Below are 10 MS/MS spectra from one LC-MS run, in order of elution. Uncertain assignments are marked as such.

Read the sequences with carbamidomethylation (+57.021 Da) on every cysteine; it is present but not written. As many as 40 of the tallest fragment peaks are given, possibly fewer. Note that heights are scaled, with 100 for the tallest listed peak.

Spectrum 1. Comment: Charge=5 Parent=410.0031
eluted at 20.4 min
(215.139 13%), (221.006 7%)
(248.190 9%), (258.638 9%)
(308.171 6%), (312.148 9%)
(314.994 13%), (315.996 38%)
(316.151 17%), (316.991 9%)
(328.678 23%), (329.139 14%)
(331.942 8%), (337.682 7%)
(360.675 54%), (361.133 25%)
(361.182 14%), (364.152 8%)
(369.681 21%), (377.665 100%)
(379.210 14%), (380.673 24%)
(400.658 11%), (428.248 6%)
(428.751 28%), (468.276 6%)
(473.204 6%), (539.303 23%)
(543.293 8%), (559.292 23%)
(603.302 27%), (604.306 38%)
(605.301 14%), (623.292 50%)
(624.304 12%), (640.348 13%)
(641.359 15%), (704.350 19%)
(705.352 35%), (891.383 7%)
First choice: HGLAHDEMK(+4.03)S(+79.97)PR(+6.02)EPGYK(+4.03)
Confidence in the match: 85%
Alternative assignments: another sequence or form (15%)
Chemical formula: C78[13C]6H123[2H]8N26O29PS | Theoretical neutral mass: 2044.9737 Da | Taxon: Homo sapiens
Identified fragments: y7^2 = 428.751, b7^2 = 380.673, b6^2 = 316.151, b4 = 379.210, b5^2 = 258.638, b8 = 891.383, y4 = 468.276, b3 = 308.171

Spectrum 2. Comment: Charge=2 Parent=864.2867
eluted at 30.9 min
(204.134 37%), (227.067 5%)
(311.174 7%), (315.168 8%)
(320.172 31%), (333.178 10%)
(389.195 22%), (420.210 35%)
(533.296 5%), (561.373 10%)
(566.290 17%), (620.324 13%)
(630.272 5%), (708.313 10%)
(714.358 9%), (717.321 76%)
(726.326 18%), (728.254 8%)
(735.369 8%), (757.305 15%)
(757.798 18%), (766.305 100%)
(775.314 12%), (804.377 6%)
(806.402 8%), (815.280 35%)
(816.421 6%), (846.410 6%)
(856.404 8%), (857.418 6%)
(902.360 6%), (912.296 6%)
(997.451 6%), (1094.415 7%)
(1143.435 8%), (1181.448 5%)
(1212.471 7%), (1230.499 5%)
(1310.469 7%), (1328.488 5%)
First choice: RYS(+79.97)GS(+79.97)DS(+79.97)DSISEGK
Confidence in the match: 95%
Chemical formula: C59H97N18O36P3 | Theoretical neutral mass: 1726.5526 Da | Taxon: Homo sapiens
Identified fragments: y2 = 204.134, y4 = 420.210, b2 = 320.172, b3-H3PO4 = 389.195, y6 = 620.324, y3 = 333.178, y3-H2O = 315.168, y8-H3PO4 = 804.377, y8 = 902.360, y5 = 533.296

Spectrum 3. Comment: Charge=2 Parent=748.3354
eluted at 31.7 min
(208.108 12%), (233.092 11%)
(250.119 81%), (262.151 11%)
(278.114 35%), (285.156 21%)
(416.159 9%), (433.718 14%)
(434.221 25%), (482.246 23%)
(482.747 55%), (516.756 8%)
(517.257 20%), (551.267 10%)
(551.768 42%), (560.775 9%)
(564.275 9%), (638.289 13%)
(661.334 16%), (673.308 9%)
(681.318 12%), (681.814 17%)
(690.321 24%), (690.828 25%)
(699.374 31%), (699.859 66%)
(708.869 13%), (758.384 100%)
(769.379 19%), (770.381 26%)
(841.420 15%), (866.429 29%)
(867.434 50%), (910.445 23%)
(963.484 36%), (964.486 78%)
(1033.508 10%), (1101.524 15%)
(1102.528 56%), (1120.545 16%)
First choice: VANANST(+79.97)PPPYER
Confidence in the match: 75%
Alternative assignments: VANANS(+79.97)TPPPYER (10%); another sequence or form (15%)
Taxon: Homo sapiens
Identified fragments for the first candidate: y6 = 758.384, b3 = 285.156, y5 = 661.334, y7-H3PO4 = 841.420, y4 = 564.275

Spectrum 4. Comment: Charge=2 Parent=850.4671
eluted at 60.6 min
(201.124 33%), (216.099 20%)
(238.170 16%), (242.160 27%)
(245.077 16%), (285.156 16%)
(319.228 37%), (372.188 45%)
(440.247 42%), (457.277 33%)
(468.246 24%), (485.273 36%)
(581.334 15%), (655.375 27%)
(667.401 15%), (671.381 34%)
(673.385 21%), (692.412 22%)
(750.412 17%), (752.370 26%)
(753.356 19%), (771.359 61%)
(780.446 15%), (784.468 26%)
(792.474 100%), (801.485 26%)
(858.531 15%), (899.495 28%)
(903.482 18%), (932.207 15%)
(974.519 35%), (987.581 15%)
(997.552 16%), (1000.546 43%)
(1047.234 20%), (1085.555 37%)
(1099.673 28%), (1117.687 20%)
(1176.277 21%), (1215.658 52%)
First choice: SLGNILQAK(+4.03)PTSS(+79.97)PAK(+4.03)
Confidence in the match: 70%
Alternative assignments: SLGNILQAK(+4.03)PTS(+79.97)SPAK(+4.03) (15%); another sequence or form (15%)
Taxon: Homo sapiens
Identified fragments for the first candidate: y7 = 771.359, y11 = 1215.658, b4 = 372.188, y10-NH3 = 1085.555, y3 = 319.228, b5 = 485.273, y9 = 974.519, b2 = 201.124, a5 = 457.277, precursor-H3PO4^2 = 801.485, b5-NH3 = 468.246, y7-H3PO4 = 673.385, y11-H3PO4 = 1117.687, y7-H2O = 753.356, y8 = 903.482, y14^2 = 750.412, int(LGN) = 285.156, b6-NH3 = 581.334

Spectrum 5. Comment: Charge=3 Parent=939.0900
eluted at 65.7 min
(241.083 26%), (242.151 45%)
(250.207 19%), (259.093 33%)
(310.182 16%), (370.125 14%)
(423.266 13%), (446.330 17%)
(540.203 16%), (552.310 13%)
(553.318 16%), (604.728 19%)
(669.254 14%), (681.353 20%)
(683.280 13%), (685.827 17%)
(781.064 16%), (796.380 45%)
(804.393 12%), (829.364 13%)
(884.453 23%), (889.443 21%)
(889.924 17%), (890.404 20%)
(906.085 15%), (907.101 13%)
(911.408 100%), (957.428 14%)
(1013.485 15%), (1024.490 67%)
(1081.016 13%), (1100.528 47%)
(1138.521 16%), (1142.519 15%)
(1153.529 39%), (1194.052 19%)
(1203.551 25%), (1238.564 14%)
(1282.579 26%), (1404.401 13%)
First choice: GLAAEDSGGDSK(+4.03)DLS(+79.97)EVSETTESTDVK(+4.03)
Confidence in the match: 50%
Alternative assignments: GLAAEDS(+79.97)GGDSK(+4.03)DLSEVSETTESTDVK(+4.03) (20%); GLAAEDSGGDS(+79.97)K(+4.03)DLSEVSETTESTDVK(+4.03) (15%)
Taxon: Homo sapiens
Identified fragments for the first candidate: y10 = 1100.528, b3 = 242.151, y8 = 884.453, y2 = 250.207, y5 = 553.318, y24-H3PO4^2 = 1238.564, y21-H3PO4^2 = 1081.016

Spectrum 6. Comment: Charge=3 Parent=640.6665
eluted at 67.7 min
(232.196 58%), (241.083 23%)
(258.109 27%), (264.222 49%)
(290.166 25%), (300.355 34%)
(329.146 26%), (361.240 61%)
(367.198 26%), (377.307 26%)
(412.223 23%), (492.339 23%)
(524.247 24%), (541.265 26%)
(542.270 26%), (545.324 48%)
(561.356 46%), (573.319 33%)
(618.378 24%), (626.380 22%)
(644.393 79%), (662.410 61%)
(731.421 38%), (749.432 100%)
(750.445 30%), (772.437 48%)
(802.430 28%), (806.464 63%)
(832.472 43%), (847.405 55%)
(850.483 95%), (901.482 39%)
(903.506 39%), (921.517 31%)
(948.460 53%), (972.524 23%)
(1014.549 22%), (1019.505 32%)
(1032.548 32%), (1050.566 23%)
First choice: VK(+4.03)EPSVQEATSTS(+79.97)DILK(+4.03)
Confidence in the match: 95%
Chemical formula: C78H127[2H]8N20O33P | Theoretical neutral mass: 1918.9740 Da | Taxon: Homo sapiens
Identified fragments: y7-H3PO4 = 749.432, y8-H3PO4 = 850.483, b6 = 644.393, b3 = 361.240, y6-H3PO4 = 662.410, b2 = 232.196, y7 = 847.405, y8 = 948.460, y2 = 264.222, b5 = 545.324, b7 = 772.437, y5-H3PO4 = 561.356, b8 = 901.482, y9 = 1019.505, y9-H3PO4 = 921.517, int(QE) = 258.109, int(QEA) = 329.146, y3 = 377.307, int(PSVQE) = 541.265, y10-H3PO4 = 1050.566, int(PSVQ) = 412.223, b9 = 972.524, y4 = 492.339, b6-H2O = 626.380

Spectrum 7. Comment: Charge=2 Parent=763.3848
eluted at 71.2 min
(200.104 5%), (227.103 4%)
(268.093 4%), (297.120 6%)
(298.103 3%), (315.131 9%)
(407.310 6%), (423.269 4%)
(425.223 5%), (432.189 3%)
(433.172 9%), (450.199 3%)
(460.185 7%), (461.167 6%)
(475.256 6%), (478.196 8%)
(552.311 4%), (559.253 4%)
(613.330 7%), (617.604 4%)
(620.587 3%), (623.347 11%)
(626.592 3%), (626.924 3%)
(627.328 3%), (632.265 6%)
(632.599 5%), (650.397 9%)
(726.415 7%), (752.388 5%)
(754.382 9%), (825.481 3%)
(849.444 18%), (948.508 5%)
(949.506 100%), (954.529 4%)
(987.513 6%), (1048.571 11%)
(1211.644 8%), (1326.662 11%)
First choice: QADYVPSDQDLLR(+6.02)
Confidence in the match: 99%
Chemical formula: C59[13C]6H102N18O24 | Theoretical neutral mass: 1524.7516 Da | Taxon: Homo sapiens
Identified fragments: y8 = 949.506, y9 = 1048.571, y11 = 1326.662, precursor-H2O^2 = 754.382, b3 = 315.131, y5 = 650.397, y10 = 1211.644, b4 = 478.196, b4-H2O = 460.185, b3-H2O = 297.120, b4-NH3 = 461.167, y3 = 407.310, y8^2 = 475.256, b2 = 200.104, b5-H2O = 559.253, a4 = 450.199, b3-NH3 = 298.103

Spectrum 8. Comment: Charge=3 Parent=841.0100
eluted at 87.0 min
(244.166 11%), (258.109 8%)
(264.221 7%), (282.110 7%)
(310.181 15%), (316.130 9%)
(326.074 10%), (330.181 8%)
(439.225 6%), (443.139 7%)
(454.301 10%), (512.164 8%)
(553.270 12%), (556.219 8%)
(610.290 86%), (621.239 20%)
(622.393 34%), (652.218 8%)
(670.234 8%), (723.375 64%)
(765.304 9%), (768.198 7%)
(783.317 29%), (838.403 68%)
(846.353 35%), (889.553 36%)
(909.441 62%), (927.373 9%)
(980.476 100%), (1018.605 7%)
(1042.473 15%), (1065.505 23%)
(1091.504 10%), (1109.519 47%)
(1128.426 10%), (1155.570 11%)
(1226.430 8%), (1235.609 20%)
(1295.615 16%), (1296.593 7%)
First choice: SAS(+79.97)PDDDLGSSNWEAADLGNEER(+6.02)
Confidence in the match: 75%
Alternative assignments: S(+79.97)ASPDDDLGSSNWEAADLGNEER(+6.02) (20%)
Taxon: Homo sapiens
Identified fragments for the first candidate: y9 = 980.476, y5 = 610.290, y7 = 838.403, y6 = 723.375, y8 = 909.441, y10 = 1109.519, b8-H3PO4 = 783.317, y11 = 1295.615, y2 = 310.181, y4 = 553.270, y10-H2O = 1091.504, b3 = 326.074, int(WE) = 316.130, b10-H3PO4 = 927.373, int(AAD) = 258.109, b7-H3PO4 = 670.234, b12 = 1226.430, int(PDDD) = 443.139, y3 = 439.225

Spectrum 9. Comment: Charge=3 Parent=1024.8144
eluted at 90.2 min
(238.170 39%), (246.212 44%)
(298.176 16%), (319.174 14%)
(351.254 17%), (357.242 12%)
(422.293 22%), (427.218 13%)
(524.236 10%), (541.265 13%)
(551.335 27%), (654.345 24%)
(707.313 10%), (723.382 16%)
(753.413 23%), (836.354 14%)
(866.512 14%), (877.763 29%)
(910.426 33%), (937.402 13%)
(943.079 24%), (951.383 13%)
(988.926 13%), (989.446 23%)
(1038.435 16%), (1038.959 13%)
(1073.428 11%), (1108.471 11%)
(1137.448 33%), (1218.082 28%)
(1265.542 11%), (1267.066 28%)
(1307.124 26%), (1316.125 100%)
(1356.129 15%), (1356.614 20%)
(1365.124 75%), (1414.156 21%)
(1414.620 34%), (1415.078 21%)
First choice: IK(+4.03)PVTENLVLS(+79.97)SHTGFCQSS(+79.97)GDEALSK(+4.03)
Confidence in the match: 15%
Alternative assignments: IK(+4.03)PVTENLVLSS(+79.97)HTGFCQSS(+79.97)GDEALSK(+4.03) (15%); IK(+4.03)PVTENLVLSSHTGFCQS(+79.97)S(+79.97)GDEALSK(+4.03) (15%); IK(+4.03)PVTENLVLS(+79.97)SHTGFCQS(+79.97)SGDEALSK(+4.03) (10%); another sequence or form (45%)
Identified fragments for the first candidate: y25-H3PO4^2 = 1365.124, b2 = 246.212, y2 = 238.170, y23-H3PO4^2 = 1267.066, y5 = 551.335, int(PVTENL) = 654.345, y25^3 = 943.079, y4 = 422.293, y3 = 351.254, y7 = 723.382, int(PVT) = 298.176, int(PVTEN) = 541.265, y18-H3PO4^2 = 988.926, int(PVTE) = 427.218, y22^2 = 1265.542

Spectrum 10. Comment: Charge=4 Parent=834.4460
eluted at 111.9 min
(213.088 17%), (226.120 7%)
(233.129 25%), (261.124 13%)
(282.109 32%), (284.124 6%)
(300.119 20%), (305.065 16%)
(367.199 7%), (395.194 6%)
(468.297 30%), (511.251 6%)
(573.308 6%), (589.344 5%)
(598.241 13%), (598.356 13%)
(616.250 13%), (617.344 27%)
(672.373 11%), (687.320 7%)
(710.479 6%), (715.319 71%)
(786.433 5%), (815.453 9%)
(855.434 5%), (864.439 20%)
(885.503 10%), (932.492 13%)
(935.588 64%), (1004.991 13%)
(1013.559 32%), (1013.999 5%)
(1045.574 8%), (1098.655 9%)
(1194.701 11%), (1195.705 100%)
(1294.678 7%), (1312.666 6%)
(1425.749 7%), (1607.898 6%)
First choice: HS(+79.97)PTLVPTATK(+4.03)PDAVQPDSLPYPQYLAVIK(+4.03)
Confidence in the match: 90%
Chemical formula: C150H229[2H]8N36O47P | Theoretical neutral mass: 3333.7502 Da | Taxon: Homo sapiens
Identified fragments: y10 = 1195.705, b6 = 715.319, y8 = 935.588, int(PDS-H2O) = 282.109, y8^2 = 468.297, b6-H3PO4 = 617.344, int(PY-CO) = 233.129, b16^2 = 864.439, int(PDS) = 300.119, int(PD) = 213.088, b2 = 305.065, int(PY) = 261.124, b5-H2O = 598.241, b5 = 616.250, b19-H2O^2 = 1004.991, y10^2 = 598.356, int(PQYLAV) = 672.373, y9 = 1098.655, a6 = 687.320, int(QP) = 226.120, y6 = 710.479, int(PQYLA) = 573.308, y14 = 1607.898, int(PDA) = 284.124, int(PDAVQ) = 511.251, b16-H2O^2 = 855.434, b19^2 = 1013.999

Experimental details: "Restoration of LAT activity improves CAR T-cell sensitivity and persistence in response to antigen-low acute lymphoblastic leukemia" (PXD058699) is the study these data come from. The biological material was derived from Homo sapiens. Sample conditions: strain: Jurkat (CD22BBz CAR clone) co-incubated with NALM6; material: cells; time: 15 min co-incubation; extract: phosphopeptides (TiO2 and Fe-NTA enrichment); fraction: high pH fraction 6. The digest was prepared with trypsin. Spectra were recorded on Q Exactive HF-X using HCD fragmentation.